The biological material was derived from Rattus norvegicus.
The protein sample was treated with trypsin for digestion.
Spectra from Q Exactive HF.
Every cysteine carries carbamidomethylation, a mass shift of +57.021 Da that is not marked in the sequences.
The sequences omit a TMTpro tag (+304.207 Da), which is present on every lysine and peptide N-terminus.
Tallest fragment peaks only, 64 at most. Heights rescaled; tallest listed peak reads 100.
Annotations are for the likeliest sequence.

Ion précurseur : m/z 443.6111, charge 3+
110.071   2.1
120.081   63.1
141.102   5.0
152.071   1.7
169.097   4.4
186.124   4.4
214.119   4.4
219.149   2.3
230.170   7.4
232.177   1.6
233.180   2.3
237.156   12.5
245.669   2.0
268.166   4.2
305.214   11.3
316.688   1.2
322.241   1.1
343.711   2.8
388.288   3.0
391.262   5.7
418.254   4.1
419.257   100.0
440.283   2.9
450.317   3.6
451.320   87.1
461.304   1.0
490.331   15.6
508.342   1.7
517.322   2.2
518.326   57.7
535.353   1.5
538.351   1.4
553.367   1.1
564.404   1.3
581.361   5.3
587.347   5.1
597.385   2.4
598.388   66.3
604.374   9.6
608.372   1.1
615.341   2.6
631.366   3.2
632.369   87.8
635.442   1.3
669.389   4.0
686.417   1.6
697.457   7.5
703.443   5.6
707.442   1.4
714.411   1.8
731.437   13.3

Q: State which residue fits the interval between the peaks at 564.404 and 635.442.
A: The difference is 71.038, which corresponds to alanine (A), residue mass 71.037.

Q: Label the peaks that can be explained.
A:
451.320	y1 +K
564.404	y2 +L
635.442	y3 +A
419.257	b2 +GG
391.262	a2
120.081	imm F
305.214	whole tag

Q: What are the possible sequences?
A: GGFQALK
How sure: 0.85
Other possibilities: something unlisted 0.15

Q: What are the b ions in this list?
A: b2.

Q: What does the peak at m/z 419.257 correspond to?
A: Peak at m/z 419.257, assigned b2: the first 2 residues (GG), charge 1+.